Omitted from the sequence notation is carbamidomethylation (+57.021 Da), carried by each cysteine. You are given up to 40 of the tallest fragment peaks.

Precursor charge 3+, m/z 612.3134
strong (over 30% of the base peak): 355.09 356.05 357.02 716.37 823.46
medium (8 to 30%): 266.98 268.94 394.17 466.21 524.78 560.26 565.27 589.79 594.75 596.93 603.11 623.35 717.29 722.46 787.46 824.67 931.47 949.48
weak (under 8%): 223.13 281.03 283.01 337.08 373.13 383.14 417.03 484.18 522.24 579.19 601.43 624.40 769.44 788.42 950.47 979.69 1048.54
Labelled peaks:
| m/z | ion |
|---|---|
| 601.43 | y6 |
| 716.37 | y7 |
| 787.46 | y8 |
| 394.17 | y8++ |
| 594.75 | y12++ |
| 949.48 | b9 |
| 1048.54 | b10 |
| 524.78 | b10++ |
| 560.26 | b11++ |
| 769.44 | y8-H2O |
| 355.09 | b4-NH3 |
| 931.47 | b9-H2O |
| 466.21 | b9-H2O++ |
| 717.29 | y7 M+1 |
| 788.42 | y8 M+1 |
| 950.47 | b9 M+1 |
Possible peptides:
* TVGNIYETAVAN(deam)GANIAR: good, 85%
Chemical formula: C78H127N23O28 | Calculated mass: 1833.9221 Da | Error: -2.0 ppm | Explained intensity: 41% | Cleavages seen: 5 of 17 | Taxon: Thermaerobacillus caldiproteolyticus | Residues whose order the peaks leave open: T1-Y6, E7-A9, G13-R18

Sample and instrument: Species of origin: Thermaerobacillus caldiproteolyticus. The sample: strain: 1A02591; material: culture supernatant (secretome); medium: casein medium (0.3% casein, 0.2% yeast extract, artificial seawater, pH 7.5); time: 12 h growth at 55°C; extract: TCA/acetone precipitated proteins, trypsin digest; genome: JAEILW000000000. Digested with trypsin. Fragmentation was carried out by CID, with LTQ Orbitrap Elite as the instrument. Fragments were measured at unit resolution, so match them within 0.5 m/z.